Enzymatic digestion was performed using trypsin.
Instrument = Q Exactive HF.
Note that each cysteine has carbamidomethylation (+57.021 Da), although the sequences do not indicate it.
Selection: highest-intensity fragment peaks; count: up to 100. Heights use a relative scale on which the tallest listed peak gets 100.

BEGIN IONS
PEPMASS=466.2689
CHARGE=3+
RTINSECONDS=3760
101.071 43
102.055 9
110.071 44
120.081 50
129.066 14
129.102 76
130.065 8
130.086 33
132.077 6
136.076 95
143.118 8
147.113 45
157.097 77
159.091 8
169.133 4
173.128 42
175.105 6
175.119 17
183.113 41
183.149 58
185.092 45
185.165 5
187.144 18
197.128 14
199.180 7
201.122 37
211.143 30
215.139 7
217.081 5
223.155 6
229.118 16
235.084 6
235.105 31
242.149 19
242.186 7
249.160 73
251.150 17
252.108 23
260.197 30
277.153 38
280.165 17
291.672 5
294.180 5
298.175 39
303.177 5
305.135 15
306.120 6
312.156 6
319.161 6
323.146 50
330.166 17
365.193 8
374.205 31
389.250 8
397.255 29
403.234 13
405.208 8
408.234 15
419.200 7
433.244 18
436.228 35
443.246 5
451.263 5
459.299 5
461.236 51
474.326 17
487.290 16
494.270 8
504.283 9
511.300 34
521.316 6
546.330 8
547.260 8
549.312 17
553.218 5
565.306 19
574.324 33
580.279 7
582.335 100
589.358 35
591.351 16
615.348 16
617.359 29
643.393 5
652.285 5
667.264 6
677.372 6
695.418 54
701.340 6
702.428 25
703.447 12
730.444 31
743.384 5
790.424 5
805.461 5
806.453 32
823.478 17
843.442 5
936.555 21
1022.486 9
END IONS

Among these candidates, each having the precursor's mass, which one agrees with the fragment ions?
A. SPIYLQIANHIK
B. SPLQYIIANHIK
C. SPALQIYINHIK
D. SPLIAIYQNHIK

SPIYLQIANHIK, choice A. Looking at matched b and y ions, we get 13 for A, 9 for B, 5 for C and 6 for D.

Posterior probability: 0.99
Explained peaks: imm. Q at 101.071 | imm. H at 110.071 | y1-H2O at 129.102 | y1-NH3 at 130.086 | imm. Y at 136.076 | y1 at 147.113 | a2 at 157.097 | b2 at 185.092 | y2-H2O at 242.186 | y2 at 260.197 | b3-H2O at 280.165 | y5++ at 291.672 | b3 at 298.175 | int. ANH at 323.146 | int. NHI at 365.193 | int. PIY at 374.205 | y3 at 397.255 | a4 at 433.244 | int. IANH at 436.228 | b4 at 461.236 | int. PIYL at 487.290 | y4-NH3 at 494.270 | y4 at 511.300 | a5 at 546.330 | y5-NH3 at 565.306 | b5 at 574.324 | y5 at 582.335 | int. PIYLQ at 615.348 | y6 at 695.418 | y7-NH3 at 806.453 | y7 at 823.478 | y8 at 936.555